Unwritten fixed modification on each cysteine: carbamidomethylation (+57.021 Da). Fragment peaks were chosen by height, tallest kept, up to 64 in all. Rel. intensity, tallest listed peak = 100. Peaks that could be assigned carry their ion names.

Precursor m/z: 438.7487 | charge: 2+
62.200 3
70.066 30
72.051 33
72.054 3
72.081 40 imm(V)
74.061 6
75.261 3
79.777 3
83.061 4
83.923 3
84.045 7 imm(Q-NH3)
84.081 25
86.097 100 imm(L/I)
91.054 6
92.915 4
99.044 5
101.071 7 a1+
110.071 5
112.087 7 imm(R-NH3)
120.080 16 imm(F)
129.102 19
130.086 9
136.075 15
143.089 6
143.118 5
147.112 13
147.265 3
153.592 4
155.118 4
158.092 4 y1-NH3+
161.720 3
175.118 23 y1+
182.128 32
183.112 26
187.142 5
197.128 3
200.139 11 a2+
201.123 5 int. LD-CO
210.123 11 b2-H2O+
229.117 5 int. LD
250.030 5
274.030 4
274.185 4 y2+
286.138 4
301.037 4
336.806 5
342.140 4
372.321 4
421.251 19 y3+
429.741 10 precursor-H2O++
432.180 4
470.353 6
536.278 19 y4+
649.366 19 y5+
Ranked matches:
- QVLDFVR, probability 99%
Modified residues: none
Calculated monoisotopic mass: 875.4865 Da
Error: -4.2 ppm
Intensity explained: 49%
Bonds covered: 5 of 6
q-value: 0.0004
Organism: Nitrospira moscoviensis

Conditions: The sample is from Nitrospira moscoviensis. Sample conditions: run type: fraction series; strain: M-1; genome: NZ_CP011801.1; material: cells; medium: NOB mineral salts medium with nitrite; setting: membrane bioreactor, steady state; extract: soluble protein fraction, high pH reversed-phase fractionated; fraction: high pH fraction 4. The proteins were cleaved with trypsin. MS/MS acquired on Q Exactive.